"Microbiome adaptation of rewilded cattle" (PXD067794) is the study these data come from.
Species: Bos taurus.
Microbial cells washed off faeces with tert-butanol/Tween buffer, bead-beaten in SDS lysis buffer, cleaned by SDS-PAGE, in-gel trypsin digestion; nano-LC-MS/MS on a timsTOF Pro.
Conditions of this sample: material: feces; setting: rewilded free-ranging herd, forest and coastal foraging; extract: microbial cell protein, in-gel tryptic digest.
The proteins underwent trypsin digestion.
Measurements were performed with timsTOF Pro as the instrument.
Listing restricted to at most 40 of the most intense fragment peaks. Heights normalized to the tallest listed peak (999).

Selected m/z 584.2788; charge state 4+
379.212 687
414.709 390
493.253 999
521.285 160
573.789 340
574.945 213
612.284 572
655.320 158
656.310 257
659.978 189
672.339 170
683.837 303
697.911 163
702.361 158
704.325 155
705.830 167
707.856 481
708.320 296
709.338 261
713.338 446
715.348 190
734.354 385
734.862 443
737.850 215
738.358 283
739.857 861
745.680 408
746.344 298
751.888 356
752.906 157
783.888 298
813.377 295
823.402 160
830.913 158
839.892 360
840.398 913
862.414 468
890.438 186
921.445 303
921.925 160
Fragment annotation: 379.212 (y3) | 493.253 (y4) | 656.310 (y5) | 713.338 (y6) | 704.325 (y11²⁺) | 739.857 (y12²⁺) | 813.377 (y13²⁺) | 574.945 (y14³⁺) | 745.680 (y18³⁺) | 612.284 (b5) | 709.338 (b6) | 737.850 (b12²⁺) | 839.892 (b14²⁺) | 921.445 (b15²⁺) | 672.339 (y11-CH4SO²⁺) | 707.856 (y12-CH4SO²⁺) | 655.320 (b11-H2O²⁺) | 738.358 (b12²⁺ M+1)
Proposed sequence: VIM[Oxidation]HDPFAM[Oxidation]RPFFGYNFGR
Confidence: 0.99
Not ruled out: -
Chemical formula: C109H152N28O26S2 | Calculated monoisotopic mass: 2333.0874 Da | Source protein: Phosphoenolpyruvate carboxykinase [GTP], mitochondrial (PCK2, F1MDS3) | Taxon: Bos taurus | Measured neutral mass: 2333.086 Da | Stretches of unproven order: I2-D5, M9-F12, F17-R19